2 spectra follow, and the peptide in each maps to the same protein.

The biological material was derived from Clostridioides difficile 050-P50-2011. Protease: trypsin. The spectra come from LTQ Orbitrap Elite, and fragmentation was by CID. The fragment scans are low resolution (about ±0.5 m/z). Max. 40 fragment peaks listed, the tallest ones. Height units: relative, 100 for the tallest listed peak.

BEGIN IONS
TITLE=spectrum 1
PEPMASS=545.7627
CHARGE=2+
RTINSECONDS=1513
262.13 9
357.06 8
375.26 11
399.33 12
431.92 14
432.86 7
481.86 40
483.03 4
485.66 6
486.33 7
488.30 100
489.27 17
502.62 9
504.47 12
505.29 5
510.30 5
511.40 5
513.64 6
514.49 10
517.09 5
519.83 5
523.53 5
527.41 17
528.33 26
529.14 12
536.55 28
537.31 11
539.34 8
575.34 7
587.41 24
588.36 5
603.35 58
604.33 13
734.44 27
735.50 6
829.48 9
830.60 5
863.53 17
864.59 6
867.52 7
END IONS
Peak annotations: 488.30 -> y4, 603.35 -> b6, 481.86 -> y8++, 734.44 -> y6, 587.41 -> y5, 863.53 -> y7, 489.27 -> y4 M+1, 604.33 -> b6 M+1, 262.13 -> y2, 829.48 -> b8, 486.33 -> b5-H2O, 575.34 -> a6, 735.50 -> y6 M+1, 864.59 -> y7 M+1, 588.36 -> y5 M+1, 830.60 -> b8 M+1
Best hit: GAVEM[Oxidation]VPESR
Confidence: high
Other candidates: -

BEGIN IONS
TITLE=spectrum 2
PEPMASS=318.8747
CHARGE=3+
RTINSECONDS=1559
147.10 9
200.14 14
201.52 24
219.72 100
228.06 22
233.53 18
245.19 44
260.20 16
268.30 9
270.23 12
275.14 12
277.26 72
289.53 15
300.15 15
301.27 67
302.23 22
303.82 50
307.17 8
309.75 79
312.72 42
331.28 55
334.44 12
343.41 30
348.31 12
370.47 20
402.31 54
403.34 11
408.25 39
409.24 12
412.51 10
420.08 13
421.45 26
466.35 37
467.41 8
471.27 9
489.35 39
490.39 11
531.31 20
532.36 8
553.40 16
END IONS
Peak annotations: 277.26 -> b5++, 331.28 -> y3, 402.31 -> y4, 245.19 -> y5++, 312.72 -> b6++, 489.35 -> y5, 466.35 -> b4, 343.41 -> y7++, 421.45 -> y8++, 260.20 -> y2, 553.40 -> b5, 348.31 -> b7++, 270.23 -> b2, 490.39 -> y5 M+1, 403.34 -> y4 M+1, 147.10 -> y1, 467.41 -> b4 M+1
Best hit: IRPVSAAIK
Confidence: high
Other candidates: -

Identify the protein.
DNA-directed RNA polymerase subunit beta (rpoB, Q18CF1).

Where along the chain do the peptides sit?
IRPVSAAIK (471-479), GAVEMVPESR (619-628).

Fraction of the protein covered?
19 of 1238 residues, which is 2%.